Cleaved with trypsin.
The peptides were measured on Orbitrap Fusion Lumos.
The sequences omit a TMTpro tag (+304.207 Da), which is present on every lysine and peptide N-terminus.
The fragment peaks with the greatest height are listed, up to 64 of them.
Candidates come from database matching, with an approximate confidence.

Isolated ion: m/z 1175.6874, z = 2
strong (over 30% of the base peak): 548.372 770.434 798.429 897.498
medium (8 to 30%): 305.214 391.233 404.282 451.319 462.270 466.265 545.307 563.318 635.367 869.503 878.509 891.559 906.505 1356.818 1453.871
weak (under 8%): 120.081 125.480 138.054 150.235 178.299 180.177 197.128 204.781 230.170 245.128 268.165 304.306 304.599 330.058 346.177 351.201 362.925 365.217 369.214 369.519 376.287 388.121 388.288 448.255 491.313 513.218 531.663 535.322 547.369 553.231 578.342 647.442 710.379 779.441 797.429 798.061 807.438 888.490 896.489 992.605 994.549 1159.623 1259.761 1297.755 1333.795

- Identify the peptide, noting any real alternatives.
  VSSGYVPPPVATPFVPK [very high]

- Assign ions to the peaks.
  immonium F at 120.081, internal-VP at 197.128, internal-PF at 245.128, internal-PVA at 268.165, whole tag at 305.214, internal-TPF at 346.177, internal-PPVA at 365.217, internal-PVAT at 369.214, a1 at 376.287, internal-VPPP at 391.233, b1 at 404.282, y1 at 451.319, internal-PPPVA at 462.270, internal-PPVAT at 466.265, b2 at 491.313, y2 at 548.372, internal-PPPVAT at 563.318, b3 at 578.342, b4 at 635.367, y3 at 647.442, a5 at 770.434, b5 at 798.429, a6 at 869.503, y14-NH3(2+) at 878.509, y5 at 891.559, b6 at 897.498, y6 at 992.605, b7 at 994.549, y9 at 1259.761, y10 at 1356.818, y11 at 1453.871

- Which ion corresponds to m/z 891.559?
  That's y5 at m/z 891.559, in other words the last 5 residues (PFVPK), charge 1+.